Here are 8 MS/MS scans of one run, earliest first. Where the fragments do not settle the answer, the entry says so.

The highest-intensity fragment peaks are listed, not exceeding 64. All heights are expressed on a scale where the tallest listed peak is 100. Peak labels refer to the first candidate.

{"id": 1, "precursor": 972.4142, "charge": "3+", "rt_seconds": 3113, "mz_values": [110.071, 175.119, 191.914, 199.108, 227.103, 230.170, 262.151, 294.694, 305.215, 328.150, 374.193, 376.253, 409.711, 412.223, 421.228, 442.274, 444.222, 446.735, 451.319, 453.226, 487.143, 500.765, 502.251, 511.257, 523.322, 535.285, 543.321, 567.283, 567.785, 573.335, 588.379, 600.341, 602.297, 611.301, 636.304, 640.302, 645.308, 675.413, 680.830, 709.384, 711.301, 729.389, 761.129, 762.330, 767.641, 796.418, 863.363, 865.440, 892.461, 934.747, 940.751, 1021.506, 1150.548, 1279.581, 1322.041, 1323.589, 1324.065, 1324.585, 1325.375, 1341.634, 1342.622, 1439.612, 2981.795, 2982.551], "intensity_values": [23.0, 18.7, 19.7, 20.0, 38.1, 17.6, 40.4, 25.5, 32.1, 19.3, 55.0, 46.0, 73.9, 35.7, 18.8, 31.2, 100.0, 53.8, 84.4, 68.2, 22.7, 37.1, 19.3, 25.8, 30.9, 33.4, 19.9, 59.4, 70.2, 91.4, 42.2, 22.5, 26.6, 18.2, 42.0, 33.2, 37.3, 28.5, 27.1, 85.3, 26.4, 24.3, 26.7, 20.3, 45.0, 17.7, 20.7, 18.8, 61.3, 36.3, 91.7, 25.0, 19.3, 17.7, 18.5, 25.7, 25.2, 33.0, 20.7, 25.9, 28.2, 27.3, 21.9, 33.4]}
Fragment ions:
444.222: b6-H2O²⁺
573.335: y5
409.711: b5²⁺
567.785: b8²⁺+i
453.226: b6²⁺
567.283: b8²⁺
374.193: b4²⁺
262.151: y2
645.308: b10-H3PO4²⁺
500.765: b7-H2O²⁺
1324.585: b10-CH4SO+i
305.215: intact tag
442.274: b1
1439.612: y13-H2O
680.830: b11-H3PO4²⁺
1323.589: b10-CH4SO
729.389: y7-H3PO4
110.071: imm(H)
600.341: b3
543.321: b2
328.150: internal PET
175.119: y1
Top candidate: (tmtpro)-HTGM(ox)ASIDSS(ph)APETTSDSS(ph)PTLSR (0.40) or (tmtpro)-HTGM(ox)ASIDS(ph)SAPETTSDSS(ph)PTLSR (0.25) or (tmtpro)-HTGM(ox)ASIDSS(ph)APETTSDS(ph)SPTLSR (0.10) or (tmtpro)-HTGM(ox)AS(ph)IDSSAPETTSDSS(ph)PTLSR (0.05) or none of these (0.20)

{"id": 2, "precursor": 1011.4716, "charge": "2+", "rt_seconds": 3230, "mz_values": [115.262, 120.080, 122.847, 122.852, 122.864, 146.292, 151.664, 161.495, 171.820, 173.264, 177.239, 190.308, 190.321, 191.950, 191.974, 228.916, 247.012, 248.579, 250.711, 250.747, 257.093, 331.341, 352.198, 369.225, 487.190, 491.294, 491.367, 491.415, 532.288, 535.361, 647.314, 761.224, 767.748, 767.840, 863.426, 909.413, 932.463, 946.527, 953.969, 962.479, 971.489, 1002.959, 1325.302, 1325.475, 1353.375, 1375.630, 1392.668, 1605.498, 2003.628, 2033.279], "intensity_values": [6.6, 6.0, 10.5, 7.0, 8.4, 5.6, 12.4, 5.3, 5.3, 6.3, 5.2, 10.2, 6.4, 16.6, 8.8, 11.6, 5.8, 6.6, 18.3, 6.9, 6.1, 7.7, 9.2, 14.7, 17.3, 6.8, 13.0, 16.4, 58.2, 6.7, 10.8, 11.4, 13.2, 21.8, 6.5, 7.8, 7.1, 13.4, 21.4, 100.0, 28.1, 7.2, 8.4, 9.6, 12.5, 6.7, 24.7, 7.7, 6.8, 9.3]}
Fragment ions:
962.479: p-H3PO4²⁺
532.288: y4
1392.668: b10-H3PO4
369.225: y3
946.527: b6
647.314: y5
352.198: y3-NH3
909.413: y7
1002.959: p-NH3²⁺
1375.630: b9
120.080: imm(F)
Top candidate: (tmtpro)-ARPTTDS(ph)FDDYPPR (0.90)

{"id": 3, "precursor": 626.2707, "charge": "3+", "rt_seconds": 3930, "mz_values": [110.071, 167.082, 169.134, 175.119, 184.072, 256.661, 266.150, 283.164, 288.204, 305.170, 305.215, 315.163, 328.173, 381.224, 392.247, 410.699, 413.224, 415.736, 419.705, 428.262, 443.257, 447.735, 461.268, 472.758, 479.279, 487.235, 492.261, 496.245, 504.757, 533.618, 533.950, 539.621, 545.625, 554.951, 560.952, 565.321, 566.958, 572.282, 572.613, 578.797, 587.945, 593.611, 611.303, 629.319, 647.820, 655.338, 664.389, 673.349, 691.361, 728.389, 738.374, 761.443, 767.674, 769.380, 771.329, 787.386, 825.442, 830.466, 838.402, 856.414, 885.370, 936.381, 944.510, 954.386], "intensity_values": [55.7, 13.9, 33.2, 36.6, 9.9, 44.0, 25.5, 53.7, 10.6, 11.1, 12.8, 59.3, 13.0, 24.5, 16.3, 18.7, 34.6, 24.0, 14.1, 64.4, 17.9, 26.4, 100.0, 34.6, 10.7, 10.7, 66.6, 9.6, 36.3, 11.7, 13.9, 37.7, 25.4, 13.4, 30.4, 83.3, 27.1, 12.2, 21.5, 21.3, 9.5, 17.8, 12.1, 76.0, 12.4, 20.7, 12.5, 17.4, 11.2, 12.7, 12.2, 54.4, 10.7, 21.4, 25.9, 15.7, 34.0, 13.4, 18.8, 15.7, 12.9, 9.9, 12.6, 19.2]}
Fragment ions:
461.268: b2-H3PO4
565.321: y5-CH4SO
629.319: y5
492.261: y4
428.262: y4-CH4SO
315.163: y5²⁺
110.071: imm(H)
761.443: y7-CH4SO
283.164: y5-CH4SO²⁺
175.119: y1
504.757: y9-H3PO4²⁺
413.224: y7²⁺
825.442: y7
447.735: y8-H3PO4²⁺
771.329: b4
381.224: y7-CH4SO²⁺
954.386: b6-H3PO4
593.611: p-H3PO4³⁺
673.349: b4-H3PO4
392.247: b1
787.386: b5-H3PO4
885.370: b5
305.215: intact tag
728.389: y6
664.389: y6-CH4SO
288.204: y2
Top candidate: (tmtpro)-SS(ph)PDNS(ph)PVHGM(ox)LR (0.98)

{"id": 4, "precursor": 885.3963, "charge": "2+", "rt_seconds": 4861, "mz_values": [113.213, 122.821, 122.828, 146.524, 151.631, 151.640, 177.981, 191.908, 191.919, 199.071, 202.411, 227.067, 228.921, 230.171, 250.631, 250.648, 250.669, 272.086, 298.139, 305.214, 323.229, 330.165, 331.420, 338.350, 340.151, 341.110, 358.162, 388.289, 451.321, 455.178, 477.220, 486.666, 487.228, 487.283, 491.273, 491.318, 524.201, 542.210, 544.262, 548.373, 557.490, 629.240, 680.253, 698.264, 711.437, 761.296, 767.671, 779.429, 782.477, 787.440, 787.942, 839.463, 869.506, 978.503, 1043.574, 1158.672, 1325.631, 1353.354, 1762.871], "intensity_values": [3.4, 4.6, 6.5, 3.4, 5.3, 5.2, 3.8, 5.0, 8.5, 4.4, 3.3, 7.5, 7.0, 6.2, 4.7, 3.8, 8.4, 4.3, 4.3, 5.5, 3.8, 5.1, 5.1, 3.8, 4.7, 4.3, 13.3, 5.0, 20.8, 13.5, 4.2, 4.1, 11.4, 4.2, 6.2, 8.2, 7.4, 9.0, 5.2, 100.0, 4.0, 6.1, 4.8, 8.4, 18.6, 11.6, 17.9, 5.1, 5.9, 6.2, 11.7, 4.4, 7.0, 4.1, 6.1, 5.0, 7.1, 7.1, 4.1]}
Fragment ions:
548.373: y2
451.321: y1
711.437: y3
455.178: b4-H3PO4
542.210: b5-H3PO4
227.067: b2-H3PO4
869.506: y5
1043.574: y7
629.240: b6-H3PO4
782.477: y4
305.214: intact tag
340.151: b3-H3PO4
Top candidate: (ac)-S(ph)DLDSSSSSAYPK(tmtpro) (0.40) or (ac)-SDLDS(ph)SSSSAYPK(tmtpro) (0.40) or (ac)-SDLDSS(ph)SSSAYPK(tmtpro) (0.15)

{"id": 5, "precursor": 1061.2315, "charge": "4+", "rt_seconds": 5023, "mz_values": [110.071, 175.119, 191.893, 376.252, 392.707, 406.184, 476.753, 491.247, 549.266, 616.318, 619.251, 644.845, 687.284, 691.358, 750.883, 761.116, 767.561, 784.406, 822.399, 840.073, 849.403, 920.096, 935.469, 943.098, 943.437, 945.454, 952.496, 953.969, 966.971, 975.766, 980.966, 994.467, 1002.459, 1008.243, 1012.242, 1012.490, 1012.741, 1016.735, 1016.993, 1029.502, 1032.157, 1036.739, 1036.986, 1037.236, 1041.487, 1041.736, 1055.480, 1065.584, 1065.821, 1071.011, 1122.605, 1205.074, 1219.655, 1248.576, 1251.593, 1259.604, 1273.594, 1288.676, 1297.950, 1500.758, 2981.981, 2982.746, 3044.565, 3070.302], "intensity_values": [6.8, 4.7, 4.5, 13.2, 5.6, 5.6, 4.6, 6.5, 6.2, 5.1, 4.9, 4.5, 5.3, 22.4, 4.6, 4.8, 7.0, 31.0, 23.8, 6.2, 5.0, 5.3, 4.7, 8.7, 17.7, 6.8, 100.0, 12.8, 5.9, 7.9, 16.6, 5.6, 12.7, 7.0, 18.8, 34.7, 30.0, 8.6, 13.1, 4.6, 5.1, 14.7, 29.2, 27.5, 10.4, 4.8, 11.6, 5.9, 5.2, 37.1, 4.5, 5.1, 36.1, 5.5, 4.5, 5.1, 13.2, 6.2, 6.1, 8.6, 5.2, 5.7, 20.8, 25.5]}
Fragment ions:
952.496: y9
1071.011: b17-H3PO4²⁺
1219.655: y12
784.406: y7
1036.986: p-H3PO4⁴⁺+i
1037.236: p-H3PO4⁴⁺+2i
822.399: b5
691.358: b4
980.966: b15²⁺
1036.739: p-H3PO4⁴⁺
376.252: b1
1273.594: b22-H3PO4²⁺
1002.459: y20²⁺
1500.758: y15-H3PO4
945.454: b14²⁺
110.071: imm(H)
1288.676: y13-H3PO4
1065.584: y10
406.184: internal PGGGH
392.707: y7²⁺
1248.576: b9
616.318: y5
1205.074: b21-H3PO4²⁺
935.469: y9-NH3
175.119: y1
476.753: y9²⁺
1029.502: b16²⁺
750.883: y15-H3PO4²⁺
1122.605: y11
644.845: y13-H3PO4²⁺
Top candidate: (tmtpro)-AAEDMPEAEQDLERAPT(ph)PGGGHPDS(ph)PGLPAPAGQQQR (0.99)

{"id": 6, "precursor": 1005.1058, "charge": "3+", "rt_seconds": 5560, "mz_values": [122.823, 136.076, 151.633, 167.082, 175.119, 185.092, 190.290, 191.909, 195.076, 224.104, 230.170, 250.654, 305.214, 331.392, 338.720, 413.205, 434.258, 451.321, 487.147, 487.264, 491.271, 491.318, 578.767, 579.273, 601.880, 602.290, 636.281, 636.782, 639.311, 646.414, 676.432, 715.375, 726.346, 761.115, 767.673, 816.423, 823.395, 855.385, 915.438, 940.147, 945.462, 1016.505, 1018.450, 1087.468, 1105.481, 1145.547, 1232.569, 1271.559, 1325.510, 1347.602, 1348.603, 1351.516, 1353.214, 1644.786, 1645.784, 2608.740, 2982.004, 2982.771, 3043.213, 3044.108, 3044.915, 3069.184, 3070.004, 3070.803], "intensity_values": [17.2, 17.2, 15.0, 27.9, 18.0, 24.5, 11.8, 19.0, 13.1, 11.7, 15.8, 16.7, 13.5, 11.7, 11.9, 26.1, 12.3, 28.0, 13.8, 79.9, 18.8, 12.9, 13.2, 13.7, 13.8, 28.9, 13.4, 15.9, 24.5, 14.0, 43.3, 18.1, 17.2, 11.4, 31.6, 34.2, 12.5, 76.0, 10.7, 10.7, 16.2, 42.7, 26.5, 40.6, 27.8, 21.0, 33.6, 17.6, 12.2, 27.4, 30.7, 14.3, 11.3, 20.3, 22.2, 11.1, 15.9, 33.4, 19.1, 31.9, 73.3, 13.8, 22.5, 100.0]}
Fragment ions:
487.264: y5
855.385: b5
1016.505: y10
1087.468: b7-H2O
816.423: y8
1232.569: y12
1348.603: y13+i
602.290: y6
1105.481: b7
1347.602: y13
1018.450: b6
413.205: internal PSLD
639.311: b3
1645.784: y16+i
1145.547: y11
1644.786: y16
715.375: y7
175.119: y1
1271.559: b9-H3PO4
136.076: imm(Y)
726.346: b4
945.462: y9
1351.516: b9-H2O
305.214: intact tag
Top candidate: (tmtpro)-SSC(cam)SEYSPS(ph)PSLDSEAETLDGGPTR (0.85) or (tmtpro)-SSC(cam)SEYS(ph)PSPSLDSEAETLDGGPTR (0.10)

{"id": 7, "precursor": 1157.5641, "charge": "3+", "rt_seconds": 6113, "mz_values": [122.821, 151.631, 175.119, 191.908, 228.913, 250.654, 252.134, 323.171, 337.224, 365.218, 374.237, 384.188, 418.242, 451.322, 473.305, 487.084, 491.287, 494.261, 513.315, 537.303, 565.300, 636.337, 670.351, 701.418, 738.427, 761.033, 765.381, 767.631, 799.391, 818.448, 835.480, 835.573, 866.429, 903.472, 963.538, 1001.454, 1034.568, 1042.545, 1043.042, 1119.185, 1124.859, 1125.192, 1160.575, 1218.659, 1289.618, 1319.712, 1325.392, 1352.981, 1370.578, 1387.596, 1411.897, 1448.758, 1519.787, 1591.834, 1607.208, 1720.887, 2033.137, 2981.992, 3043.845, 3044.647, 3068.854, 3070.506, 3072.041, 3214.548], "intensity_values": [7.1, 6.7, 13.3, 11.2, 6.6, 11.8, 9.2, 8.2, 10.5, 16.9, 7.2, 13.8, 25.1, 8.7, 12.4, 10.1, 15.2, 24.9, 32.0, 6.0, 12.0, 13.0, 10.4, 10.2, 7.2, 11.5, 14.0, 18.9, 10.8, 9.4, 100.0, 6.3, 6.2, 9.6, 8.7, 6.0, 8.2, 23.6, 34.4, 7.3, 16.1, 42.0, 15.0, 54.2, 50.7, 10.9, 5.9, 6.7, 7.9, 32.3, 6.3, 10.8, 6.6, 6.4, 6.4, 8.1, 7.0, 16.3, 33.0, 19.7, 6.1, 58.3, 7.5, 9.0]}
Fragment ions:
835.480: y7
3070.506: b27-H3PO4
1218.659: y11
1289.618: b9-H3PO4
1043.042: y20²⁺+i
1387.596: b9
513.315: y4
418.242: y7²⁺
494.261: internal PPGLE
1042.545: y20²⁺
365.218: internal PPGL
1160.575: b8-H3PO4
384.188: internal PSAQ
175.119: y1
473.305: b2-H3PO4
565.300: internal PPGLEA
1319.712: y12
799.391: b4
1448.758: y13
670.351: b3
701.418: b4-H3PO4
903.472: b6-H3PO4
818.448: y7-NH3
252.134: internal PPG
963.538: y8
1034.568: y9
323.171: internal QPP
1370.578: b9-NH3
738.427: y6
1519.787: y14
1001.454: b6
Top candidate: (tmtpro)-S(ph)VVESDQEEPPGLEAAETPSAQPPQPLQR (0.99)

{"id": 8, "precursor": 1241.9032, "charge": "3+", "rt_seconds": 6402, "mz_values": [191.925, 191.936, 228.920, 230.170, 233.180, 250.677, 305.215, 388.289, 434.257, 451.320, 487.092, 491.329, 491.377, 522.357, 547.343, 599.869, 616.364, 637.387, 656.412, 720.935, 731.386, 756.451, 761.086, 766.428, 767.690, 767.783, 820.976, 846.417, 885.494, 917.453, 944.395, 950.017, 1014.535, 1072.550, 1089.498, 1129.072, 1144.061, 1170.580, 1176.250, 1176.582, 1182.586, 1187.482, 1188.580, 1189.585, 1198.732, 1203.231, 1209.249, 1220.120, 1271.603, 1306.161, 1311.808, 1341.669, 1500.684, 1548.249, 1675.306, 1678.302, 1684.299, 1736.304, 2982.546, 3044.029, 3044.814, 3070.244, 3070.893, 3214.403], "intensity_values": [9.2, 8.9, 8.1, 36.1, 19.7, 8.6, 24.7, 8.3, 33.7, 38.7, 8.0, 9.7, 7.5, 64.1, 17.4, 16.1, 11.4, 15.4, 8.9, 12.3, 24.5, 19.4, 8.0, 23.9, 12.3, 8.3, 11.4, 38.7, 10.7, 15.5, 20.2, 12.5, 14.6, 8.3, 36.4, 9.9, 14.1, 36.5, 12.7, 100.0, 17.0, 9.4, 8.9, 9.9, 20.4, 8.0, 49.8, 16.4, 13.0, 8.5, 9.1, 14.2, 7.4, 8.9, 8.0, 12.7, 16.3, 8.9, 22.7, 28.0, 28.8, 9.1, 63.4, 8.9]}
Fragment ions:
522.357: y2
1209.249: p-H3PO4³⁺
451.320: y1
846.417: b5-H3PO4
1170.580: y15-H3PO4²⁺
1089.498: b8-H3PO4
434.257: b1
305.215: intact tag
731.386: b4-H3PO4
766.428: y4
1198.732: y5
944.395: b5
756.451: y8²⁺
547.343: b2
1220.120: y16-H3PO4²⁺
599.869: y5²⁺
917.453: b6-H3PO4
637.387: y3
1014.535: y12²⁺
1341.669: y19-H3PO4²⁺
950.017: y11²⁺
720.935: y7²⁺
820.976: y9²⁺
616.364: b3-H3PO4
885.494: y10²⁺
1189.585: b9-H3PO4+i
1129.072: y14²⁺
1187.482: b8
1311.808: y6
1188.580: b9-H3PO4
656.412: y6²⁺
1306.161: y18-H3PO4²⁺
Top candidate: (tmtpro)-ELS(ph)DDAGDVT(ph)NDEEEEAEIK(tmtpro)EDAK(tmtpro) (0.99)

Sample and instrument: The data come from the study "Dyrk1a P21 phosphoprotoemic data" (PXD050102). Species sampled: Mus musculus. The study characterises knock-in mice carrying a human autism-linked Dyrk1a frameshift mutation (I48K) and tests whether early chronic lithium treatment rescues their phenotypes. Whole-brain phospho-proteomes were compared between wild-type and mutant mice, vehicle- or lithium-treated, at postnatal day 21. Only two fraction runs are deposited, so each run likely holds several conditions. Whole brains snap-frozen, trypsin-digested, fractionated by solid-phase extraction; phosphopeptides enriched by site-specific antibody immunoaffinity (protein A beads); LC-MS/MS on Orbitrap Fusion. Experimental condition: material: whole brain; time: postnatal day 21; extract: phosphopeptide immunoaffinity enrichment. Digest: trypsin. Spectra from Orbitrap Fusion, fragmentation method HCD.